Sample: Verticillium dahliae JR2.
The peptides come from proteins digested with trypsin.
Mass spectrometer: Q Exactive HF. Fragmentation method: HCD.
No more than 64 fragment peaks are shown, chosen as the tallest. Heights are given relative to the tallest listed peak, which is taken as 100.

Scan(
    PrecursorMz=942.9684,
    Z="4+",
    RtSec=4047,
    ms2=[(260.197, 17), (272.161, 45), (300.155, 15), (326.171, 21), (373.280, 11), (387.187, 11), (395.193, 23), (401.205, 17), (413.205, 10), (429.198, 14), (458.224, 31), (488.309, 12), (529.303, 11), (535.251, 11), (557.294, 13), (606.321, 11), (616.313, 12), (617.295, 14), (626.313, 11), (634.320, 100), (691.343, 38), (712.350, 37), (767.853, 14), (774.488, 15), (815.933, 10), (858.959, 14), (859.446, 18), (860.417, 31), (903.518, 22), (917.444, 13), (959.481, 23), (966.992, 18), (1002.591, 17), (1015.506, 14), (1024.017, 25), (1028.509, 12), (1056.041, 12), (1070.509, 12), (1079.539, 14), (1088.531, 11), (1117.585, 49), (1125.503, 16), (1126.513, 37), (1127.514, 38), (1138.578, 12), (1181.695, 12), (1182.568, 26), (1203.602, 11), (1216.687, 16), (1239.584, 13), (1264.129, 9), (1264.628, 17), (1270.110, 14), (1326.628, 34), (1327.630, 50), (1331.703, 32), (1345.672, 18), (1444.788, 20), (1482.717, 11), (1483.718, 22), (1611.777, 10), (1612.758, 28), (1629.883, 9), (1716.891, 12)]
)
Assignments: 260.197 y2; 373.280 y3; 488.309 y4; 815.933 y14++; 859.446 y15++; 616.313 y16+++; 1088.531 y19++; 1270.110 y22++; 1326.628 y23++; 535.251 b4; 634.320 b5; 860.417 b7; 959.481 b8; 1345.672 b12; 1015.506 y18-H2O++; 1079.539 y19-H2O++; 1203.602 y21-H2O++; 617.295 b5-NH3; 1028.509 b9-H2O; 606.321 a5; 272.161 internal-SAL; 300.155 internal-ALD; 326.171 internal-VPE; 387.187 internal-EVSA; 413.205 internal-PEVS; 429.198 internal-DVDV
Peptide call: KDQYVPEVSALDFTQNSESGQLDVDVETK[Carboxymethyl]DLLK, very low, 35% / something else, moderate, 65%